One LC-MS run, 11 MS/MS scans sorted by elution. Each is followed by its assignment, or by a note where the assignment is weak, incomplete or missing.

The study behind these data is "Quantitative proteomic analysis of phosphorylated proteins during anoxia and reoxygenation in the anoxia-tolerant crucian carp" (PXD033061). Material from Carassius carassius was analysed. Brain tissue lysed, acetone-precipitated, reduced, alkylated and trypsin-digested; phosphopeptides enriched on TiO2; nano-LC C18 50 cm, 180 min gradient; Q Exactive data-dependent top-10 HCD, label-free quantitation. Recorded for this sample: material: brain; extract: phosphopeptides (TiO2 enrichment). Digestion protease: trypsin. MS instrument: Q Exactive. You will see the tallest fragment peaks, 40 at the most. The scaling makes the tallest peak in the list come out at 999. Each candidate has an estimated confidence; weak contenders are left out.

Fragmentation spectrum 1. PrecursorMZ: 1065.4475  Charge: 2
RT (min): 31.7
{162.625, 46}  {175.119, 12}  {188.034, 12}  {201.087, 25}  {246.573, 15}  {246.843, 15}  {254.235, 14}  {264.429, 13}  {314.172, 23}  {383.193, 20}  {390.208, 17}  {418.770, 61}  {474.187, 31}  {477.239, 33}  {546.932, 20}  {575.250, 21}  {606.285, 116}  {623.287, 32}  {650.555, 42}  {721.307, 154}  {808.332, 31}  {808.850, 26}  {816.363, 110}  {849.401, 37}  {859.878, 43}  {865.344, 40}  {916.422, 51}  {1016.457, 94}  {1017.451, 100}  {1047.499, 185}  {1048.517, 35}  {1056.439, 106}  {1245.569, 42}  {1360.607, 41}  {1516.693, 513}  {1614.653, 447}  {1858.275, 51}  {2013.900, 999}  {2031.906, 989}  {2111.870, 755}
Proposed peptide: EAISN(deam)GVDES(ph)PTKDESSQR 90%
Molecular formula: C81H133N24O41P
Error: +0.3 ppm
Intensity explained: 39%
Order not fixed by the main ion series: E1-A2, G6-S10, P11-T12, S17-Q18
What each peak is: 1516.69: y14-H3PO4 | 1614.65: y14 | 1047.50: y9 | 721.31: y6 | 606.29: y5 | 816.36: y15-H3PO4²⁺ | 1056.44: prec-H2O²⁺ | 1016.46: prec-H3PO4²⁺ | 916.42: y17-H3PO4²⁺ | 859.88: y16-H3PO4²⁺ | 1245.57: y11-H3PO4 | 865.34: y15²⁺ | 849.40: y7 | 477.24: y4 | 623.29: y11-H3PO4²⁺ | 201.09: b2 | 314.17: b3 | 383.19: b4-H2O | 390.21: y3 | 175.12: y1

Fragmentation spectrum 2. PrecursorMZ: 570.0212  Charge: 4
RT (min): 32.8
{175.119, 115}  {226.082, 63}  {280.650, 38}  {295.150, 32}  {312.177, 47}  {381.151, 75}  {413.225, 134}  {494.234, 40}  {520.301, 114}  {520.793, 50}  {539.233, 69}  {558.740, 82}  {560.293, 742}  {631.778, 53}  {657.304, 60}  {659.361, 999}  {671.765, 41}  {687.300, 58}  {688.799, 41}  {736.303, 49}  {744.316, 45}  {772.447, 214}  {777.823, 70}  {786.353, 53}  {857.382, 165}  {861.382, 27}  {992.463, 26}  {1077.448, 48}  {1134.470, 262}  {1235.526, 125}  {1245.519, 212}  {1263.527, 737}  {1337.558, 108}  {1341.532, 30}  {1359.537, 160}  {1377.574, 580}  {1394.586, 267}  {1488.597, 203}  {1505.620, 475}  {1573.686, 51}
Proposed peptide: DQHIEHTTDGENQIVFTHR 99%
Molecular formula: C96H145N31O34
Error: -0.6 ppm
Intensity explained: 79%
Protein match: Tenascin-like isoform X1 (LOC113073942, A0A6P6N0E9)
Termini: one end was not made by the enzyme
Order not fixed by the main ion series: D1-H3, E5-T7, T8-D9
What each peak is: 659.36: y5 | 560.29: y4 | 1263.53: b11 | 1377.57: b12 | 1505.62: b13 | 1134.47: b10 | 772.45: y6 | 1245.52: b11-H2O | 1488.60: b13-NH3 | 413.23: y3 | 1235.53: a11 | 175.12: y1 | 558.74: b10-H2O²⁺ | 381.15: b3 | 539.23: b9²⁺ | 226.08: b2-H2O | 1077.45: b9 | 312.18: y2 | 744.32: b13-H2O²⁺ | 494.23: b4 | 280.65: y4²⁺ | 295.15: y2-NH3 | 861.38: b7

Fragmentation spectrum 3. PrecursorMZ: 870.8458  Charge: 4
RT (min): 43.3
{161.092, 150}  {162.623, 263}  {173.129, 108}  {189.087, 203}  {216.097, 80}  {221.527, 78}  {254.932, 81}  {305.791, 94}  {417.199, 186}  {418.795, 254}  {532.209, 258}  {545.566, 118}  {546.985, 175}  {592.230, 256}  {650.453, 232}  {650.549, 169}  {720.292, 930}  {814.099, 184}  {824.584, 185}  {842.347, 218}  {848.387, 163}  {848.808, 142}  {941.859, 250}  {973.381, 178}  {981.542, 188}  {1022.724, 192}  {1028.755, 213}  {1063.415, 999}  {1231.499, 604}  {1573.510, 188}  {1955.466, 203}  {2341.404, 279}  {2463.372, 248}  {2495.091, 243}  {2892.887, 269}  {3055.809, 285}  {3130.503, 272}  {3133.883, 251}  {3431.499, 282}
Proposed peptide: TSIDFSENHN(deam)GNSGHS(ph)GPSRSPAPMDQPC(cam)C(cam)R 35% / TSIDFSEN(deam)HNGNSGHS(ph)GPSRSPAPMDQPC(cam)C(cam)R 10% / TSIDFSENHNGN(deam)SGHS(ph)GPSRSPAPMDQPC(cam)C(cam)R 5% / TSIDFSENHNGNSGHSGPSRS(ph)PAPMDQPC(cam)C(cam)R with an M+1 precursor 5%
What each peak is (top candidate): 1063.42: y8 | 720.29: y5 | 1231.50: y10 | 532.21: y8²⁺ | 592.23: y4 | 941.86: y16²⁺ | 189.09: b2 | 417.20: b4 | 161.09: a2

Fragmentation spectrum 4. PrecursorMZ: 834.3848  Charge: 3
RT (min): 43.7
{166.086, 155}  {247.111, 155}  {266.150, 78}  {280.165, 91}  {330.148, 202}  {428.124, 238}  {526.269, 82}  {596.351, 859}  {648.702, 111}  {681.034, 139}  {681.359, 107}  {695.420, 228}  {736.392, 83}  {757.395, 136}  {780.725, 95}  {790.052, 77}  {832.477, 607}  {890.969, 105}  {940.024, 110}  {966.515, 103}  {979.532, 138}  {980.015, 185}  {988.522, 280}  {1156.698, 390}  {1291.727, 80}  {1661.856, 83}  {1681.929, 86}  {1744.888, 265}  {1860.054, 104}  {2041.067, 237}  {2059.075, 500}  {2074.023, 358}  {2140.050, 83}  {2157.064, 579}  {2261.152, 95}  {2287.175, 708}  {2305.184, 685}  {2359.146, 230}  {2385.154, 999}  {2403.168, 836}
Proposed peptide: VM(ox)T(ph)PVTS(ph)GKTS(ph)PVKHVPQPVR 45% / VM(ox)T(ph)PVT(ph)SGKTS(ph)PVKHVPQPVR 20% / VM(ox)T(ph)PVTSGKT(ph)S(ph)PVKHVPQPVR 10% / VM(ox)T(ph)PVT(ph)S(ph)GKTSPVKHVPQPVR 5%
What each peak is (top candidate): 596.35: y5 | 832.48: y7 | 2157.06: y19-H3PO4 | 1156.70: y10 | 2074.02: y18 | 988.52: y18-H3PO4²⁺ | 428.12: b3 | 695.42: y6 | 330.15: b3-H3PO4 | 247.11: b2 | 526.27: b5-H3PO4

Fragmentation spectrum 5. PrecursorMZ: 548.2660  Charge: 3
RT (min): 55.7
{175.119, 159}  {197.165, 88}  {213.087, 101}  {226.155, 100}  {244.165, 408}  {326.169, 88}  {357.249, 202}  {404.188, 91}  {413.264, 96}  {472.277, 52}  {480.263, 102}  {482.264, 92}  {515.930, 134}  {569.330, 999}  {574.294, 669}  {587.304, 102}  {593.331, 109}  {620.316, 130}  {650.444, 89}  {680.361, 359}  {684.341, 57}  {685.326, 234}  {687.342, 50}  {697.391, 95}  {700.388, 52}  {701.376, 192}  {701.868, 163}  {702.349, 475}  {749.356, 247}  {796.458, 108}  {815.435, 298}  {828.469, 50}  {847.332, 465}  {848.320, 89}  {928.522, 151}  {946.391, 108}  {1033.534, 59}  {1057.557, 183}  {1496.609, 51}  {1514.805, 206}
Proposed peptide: AQTHS(ph)LEVQPDLPK 70% / AQT(ph)HSLEVQPDLPK 25%
Protein match: Microtubule-associated protein (LOC113108378, A0A6P6Q501)
What each peak is (top candidate): 569.33: y5 | 847.33: b7 | 244.17: y2 | 680.36: y6-NH3 | 749.36: b7-H3PO4 | 357.25: y3 | 620.32: b6-H3PO4 | 796.46: y7 | 946.39: b8 | 213.09: internal PD | 226.16: y2-H2O | 697.39: y6 | 326.17: internal PDL | 472.28: y4

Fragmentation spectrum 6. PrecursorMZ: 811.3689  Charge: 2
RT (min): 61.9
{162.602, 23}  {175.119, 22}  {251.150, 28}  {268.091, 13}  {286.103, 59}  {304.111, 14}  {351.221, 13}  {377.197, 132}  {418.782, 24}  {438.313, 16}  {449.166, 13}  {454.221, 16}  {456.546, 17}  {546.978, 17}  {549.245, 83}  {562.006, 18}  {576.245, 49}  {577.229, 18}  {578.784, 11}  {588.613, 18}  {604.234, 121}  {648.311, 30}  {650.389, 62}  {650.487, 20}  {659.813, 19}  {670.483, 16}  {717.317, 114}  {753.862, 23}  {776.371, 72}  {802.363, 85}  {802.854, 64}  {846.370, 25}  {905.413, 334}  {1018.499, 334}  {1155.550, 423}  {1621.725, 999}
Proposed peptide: DSTYHLEQVGDAMR 99%
Molecular formula: C67H104N20O25S
Error: +1.9 ppm
Intensity explained: 90%
Termini: one end was not made by the enzyme
Order not fixed by the main ion series: S2-T3, G10-D11, A12-M13
What each peak is: 1621.73: prec | 1155.55: y10 | 905.41: y8 | 1018.50: y9 | 377.20: y3 | 604.23: b5 | 717.32: b6 | 802.36: prec-H2O²⁺ | 549.25: y5 | 776.37: y7 | 802.85: prec-NH3²⁺ | 286.10: b3-H2O | 648.31: y6 | 251.15: internal HL | 846.37: b7 | 753.86: y13²⁺ | 175.12: y1 | 659.81: y11²⁺ | 304.11: b3 | 449.17: b4-H2O

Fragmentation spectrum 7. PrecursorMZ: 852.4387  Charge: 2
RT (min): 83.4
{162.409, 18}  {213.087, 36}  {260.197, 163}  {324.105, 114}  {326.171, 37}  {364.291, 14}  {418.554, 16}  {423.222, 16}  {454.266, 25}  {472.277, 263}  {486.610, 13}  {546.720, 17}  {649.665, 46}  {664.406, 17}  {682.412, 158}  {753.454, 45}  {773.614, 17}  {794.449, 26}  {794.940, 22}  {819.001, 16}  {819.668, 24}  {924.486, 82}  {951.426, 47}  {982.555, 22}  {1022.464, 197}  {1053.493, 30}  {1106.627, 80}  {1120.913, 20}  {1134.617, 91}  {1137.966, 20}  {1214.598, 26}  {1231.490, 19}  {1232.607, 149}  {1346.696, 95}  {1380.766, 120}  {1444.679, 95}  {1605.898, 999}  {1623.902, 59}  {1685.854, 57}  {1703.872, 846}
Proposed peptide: RS(ph)PTSLSAAAPLPDLK 90%
Molecular formula: C71H123N20O26P
Error: -1.6 ppm
Intensity explained: 64%
Termini: one end was not made by the enzyme
Order not fixed by the main ion series: R1-S2, P3-L6, S7-A9, P11-L12, P13-D14, L15-K16
What each peak is: 1703.87: prec | 472.28: y4 | 1022.46: b10 | 260.20: y2 | 682.41: y6 | 1232.61: b12 | 1380.77: y14 | 324.11: b2 | 1346.70: b14-H3PO4 | 1444.68: b14 | 1134.62: b12-H3PO4 | 924.49: b10-H3PO4 | 951.43: b9 | 753.45: y7 | 326.17: internal LPD | 213.09: internal PD | 1214.60: b12-H2O | 454.27: y4-H2O | 982.56: y10 | 664.41: y6-H2O | 423.22: internal PLPD

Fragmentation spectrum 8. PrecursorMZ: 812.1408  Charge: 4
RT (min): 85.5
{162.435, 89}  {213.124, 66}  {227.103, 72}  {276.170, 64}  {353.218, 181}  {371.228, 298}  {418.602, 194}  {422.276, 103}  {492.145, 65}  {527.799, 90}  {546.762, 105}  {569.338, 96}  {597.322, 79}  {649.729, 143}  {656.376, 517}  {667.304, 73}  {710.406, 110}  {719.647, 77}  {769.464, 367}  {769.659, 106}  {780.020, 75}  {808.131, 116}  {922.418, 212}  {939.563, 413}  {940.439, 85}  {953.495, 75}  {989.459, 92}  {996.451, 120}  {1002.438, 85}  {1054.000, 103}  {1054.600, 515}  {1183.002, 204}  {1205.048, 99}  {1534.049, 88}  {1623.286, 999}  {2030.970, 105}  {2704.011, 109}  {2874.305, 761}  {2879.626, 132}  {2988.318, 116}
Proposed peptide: KIEPELQDDAEVHSHDC(cam)STN(deam)GLISFFKK 99%
Molecular formula: C141H217N37O49S
Error: -0.2 ppm
Intensity explained: 48%
Order not fixed by the main ion series: K1-E3, P4-E5, Q7-D8, D9-A10, V12-D16, S18-T19, G21-L22, F26-K28
What each peak is: 656.38: y5 | 1054.60: y9 | 939.56: y8 | 769.46: y6 | 371.23: b3 | 922.42: b16²⁺ | 353.22: b3-H2O | 710.41: b6 | 769.66: b20³⁺ | 1054.00: y18²⁺ | 422.28: y3 | 569.34: y4 | 989.46: y17²⁺ | 527.80: y9²⁺ | 1002.44: b17²⁺ | 597.32: b5 | 953.50: b8 | 227.10: internal EP | 276.17: internal FK

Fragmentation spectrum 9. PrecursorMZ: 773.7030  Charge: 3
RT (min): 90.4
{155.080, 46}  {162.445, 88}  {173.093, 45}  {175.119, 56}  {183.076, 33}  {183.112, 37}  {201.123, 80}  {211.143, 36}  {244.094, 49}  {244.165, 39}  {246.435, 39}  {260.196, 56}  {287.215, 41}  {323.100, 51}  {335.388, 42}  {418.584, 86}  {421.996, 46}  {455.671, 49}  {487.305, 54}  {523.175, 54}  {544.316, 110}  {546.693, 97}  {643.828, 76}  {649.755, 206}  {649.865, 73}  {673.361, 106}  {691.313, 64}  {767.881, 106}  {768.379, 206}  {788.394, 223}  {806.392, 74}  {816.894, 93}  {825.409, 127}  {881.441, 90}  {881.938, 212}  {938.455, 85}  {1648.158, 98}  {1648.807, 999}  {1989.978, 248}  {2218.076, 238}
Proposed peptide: EAENNLNTFRQDVDEAALNR 99%
Molecular formula: C95H151N31O37
Error: -0.7 ppm
Intensity explained: 49%
Termini: one end was not made by the enzyme
Order not fixed by the main ion series: E1-E3, T8-F9, R10-V13, A16-N19
What each peak is: 1648.81: y14 | 1989.98: y17 | 788.39: y7 | 544.32: y5 | 673.36: y6 | 767.88: y13²⁺ | 881.44: y15²⁺ | 938.46: y16²⁺ | 643.83: y11²⁺ | 175.12: y1 | 244.09: internal EN | 173.09: a2 | 183.08: b2-H2O

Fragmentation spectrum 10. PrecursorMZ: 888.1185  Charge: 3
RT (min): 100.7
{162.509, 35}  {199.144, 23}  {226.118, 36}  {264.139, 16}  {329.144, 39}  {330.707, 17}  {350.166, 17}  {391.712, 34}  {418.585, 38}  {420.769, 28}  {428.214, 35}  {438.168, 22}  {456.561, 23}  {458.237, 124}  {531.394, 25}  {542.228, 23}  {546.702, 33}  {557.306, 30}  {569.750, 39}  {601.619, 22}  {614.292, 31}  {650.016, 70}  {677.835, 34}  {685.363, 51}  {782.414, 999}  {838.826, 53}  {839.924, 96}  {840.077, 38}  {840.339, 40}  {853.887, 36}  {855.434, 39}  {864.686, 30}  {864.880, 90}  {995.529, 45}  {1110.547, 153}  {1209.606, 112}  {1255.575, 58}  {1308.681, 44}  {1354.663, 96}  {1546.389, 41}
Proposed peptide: not identified

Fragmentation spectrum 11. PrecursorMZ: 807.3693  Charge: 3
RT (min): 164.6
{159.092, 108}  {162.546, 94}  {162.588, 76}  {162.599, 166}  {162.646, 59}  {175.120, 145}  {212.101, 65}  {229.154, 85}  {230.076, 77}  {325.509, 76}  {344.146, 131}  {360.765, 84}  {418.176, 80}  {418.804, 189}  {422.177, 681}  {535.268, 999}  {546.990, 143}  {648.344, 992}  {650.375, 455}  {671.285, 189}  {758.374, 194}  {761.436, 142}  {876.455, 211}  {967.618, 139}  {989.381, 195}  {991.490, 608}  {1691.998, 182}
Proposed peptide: N(deam)NWELSDEPETLDDILISC(cam)R 45% / NN(deam)WELSDEPETLDDILISC(cam)R 45%
Protein match: Glutamate decarboxylase 2 (GAD65, Q9IAT4)
What each peak is (top candidate): 535.27: y4 | 648.34: y5 | 422.18: y3 | 991.49: y8 | 876.46: y7 | 989.38: b8 | 671.29: internal PETLDD | 175.12: y1 | 761.44: y6 | 344.15: internal LDD | 159.09: imm. W | 230.08: b2